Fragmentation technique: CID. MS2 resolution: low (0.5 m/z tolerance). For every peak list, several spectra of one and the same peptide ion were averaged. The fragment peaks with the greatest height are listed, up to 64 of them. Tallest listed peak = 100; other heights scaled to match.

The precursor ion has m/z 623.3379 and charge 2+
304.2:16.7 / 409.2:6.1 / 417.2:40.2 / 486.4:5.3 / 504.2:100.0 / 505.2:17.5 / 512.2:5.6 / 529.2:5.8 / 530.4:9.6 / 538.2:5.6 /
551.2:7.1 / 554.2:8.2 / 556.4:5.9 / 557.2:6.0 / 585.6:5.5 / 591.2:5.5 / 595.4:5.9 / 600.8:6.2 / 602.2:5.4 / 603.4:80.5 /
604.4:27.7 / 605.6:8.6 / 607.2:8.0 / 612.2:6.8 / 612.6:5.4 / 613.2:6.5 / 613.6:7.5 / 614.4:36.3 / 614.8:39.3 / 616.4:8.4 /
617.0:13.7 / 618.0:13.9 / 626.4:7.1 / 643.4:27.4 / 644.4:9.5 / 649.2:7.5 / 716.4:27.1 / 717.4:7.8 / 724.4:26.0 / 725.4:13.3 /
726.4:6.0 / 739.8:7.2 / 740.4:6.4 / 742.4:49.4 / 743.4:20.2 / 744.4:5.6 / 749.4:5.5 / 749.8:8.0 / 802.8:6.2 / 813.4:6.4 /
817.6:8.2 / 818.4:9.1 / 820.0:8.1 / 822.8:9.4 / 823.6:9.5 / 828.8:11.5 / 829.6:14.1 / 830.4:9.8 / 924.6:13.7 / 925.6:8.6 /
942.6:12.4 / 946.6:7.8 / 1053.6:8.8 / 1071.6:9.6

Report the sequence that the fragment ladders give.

Precursor m/z 623.3379 at 2+ works out to 1244.661 Da neutral mass.

y-ion ladder, read starting at the C-terminus, from H2O plus a proton (19.018):
y2 304.2: +285.2 = a mass that would fit E + R, or V + W
y3 417.2: +113.0 = L/I
y4 504.2: +87.0 = S
y5 603.4: +99.2 = V
y6 716.4: +113.0 = L/I
y7 817.6: +101.2 = T
y8 946.6: +129.0 = E
Last y ion to MH+: 299.1 = a mass that would fit L/I + W

With a proton (1.007) as the starting point, the b ladder from the N-terminus reads:
b 530.4: +529.4 = an unread stretch
b 643.4: +113.0 = L/I
b 742.4: +99.0 = V
b 829.6: +87.2 = S
b 942.6: +113.0 = L/I
b 1071.6: +129.0 = E
What remains between the final b ion and the whole peptide (MH+, less water)? 156.1 = R

From these steps alone: <gap 299.1>ETLVSLER. L stands for leucine or isoleucine, which have the same mass.

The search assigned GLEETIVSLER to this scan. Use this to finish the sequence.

299.1: GLE, 299.148 by calculation
Its calculated mass is 1244.661 Da, and the precursor gives 1244.661.

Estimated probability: 99%
Identified fragments: y4 at 504.2, y5 at 603.4, b7 at 742.4, y3 at 417.2, precursor-H2O++ at 614.8, y5 M+1 at 604.4, b6 at 643.4, y6 at 716.4, b7-H2O at 724.4, b7 M+1 at 743.4, y4 M+1 at 505.2, y2 at 304.2, b8 at 829.6, b9-H2O at 924.6, b7-H2O M+1 at 725.4, b9 at 942.6, b10 at 1071.6, b5 at 530.4, b6 M+1 at 644.4, b10-H2O at 1053.6, b9-H2O M+1 at 925.6, y7 at 817.6, y8 at 946.6, y6 M+1 at 717.4, b5-H2O at 512.2, y4-H2O at 486.4